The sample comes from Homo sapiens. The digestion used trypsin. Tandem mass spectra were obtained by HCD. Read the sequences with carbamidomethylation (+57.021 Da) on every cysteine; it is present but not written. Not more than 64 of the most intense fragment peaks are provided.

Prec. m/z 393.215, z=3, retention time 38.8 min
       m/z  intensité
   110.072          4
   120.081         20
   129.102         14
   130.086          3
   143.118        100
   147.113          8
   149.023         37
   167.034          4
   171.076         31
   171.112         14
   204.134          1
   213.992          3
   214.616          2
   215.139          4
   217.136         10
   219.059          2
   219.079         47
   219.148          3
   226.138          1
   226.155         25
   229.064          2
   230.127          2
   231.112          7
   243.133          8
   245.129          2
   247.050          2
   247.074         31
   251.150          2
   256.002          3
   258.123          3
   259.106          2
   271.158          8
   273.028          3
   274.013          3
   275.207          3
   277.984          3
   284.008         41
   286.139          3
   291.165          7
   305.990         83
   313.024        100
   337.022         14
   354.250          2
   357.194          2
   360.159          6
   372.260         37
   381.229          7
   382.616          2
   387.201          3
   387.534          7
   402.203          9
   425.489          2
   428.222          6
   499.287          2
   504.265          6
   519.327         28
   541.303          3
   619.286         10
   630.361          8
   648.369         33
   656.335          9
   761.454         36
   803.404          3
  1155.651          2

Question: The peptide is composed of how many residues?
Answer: The peptide has 10 residues.

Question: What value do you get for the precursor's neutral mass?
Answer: With 1.00728 as the proton mass, (m/z − 1.00728) × 3 = 1176.623 Da.

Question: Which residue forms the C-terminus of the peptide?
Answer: K = lysine.

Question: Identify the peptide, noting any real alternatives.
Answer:
1) GIDMIEFPKK - 99%

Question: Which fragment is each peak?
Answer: 120.081 [F immonium] | 129.102 [y1-18] | 130.086 [y1-17] | 143.118 [a2] | 147.113 [y1] | 171.112 [b2] | 275.207 [y2] | 286.139 [b3] | 354.250 [y3-18] | 360.159 [int(IDM)] | 372.260 [y3] | 381.229 [y6^2] | 387.534 [prec-17^3] | 504.265 [y8^2] | 519.327 [y4] | 630.361 [y5-18] | 648.369 [y5] | 761.454 [y6]

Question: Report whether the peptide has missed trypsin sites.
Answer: Yes, 1; the enzyme did not cut after K9.

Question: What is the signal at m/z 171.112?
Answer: At m/z 171.112 the ion is b2, which denotes the first 2 residues (GI), charge 1+.

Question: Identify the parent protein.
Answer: cGMP-dependent protein kinase 1 (PRKG1, Q13976), residues 573 to 582.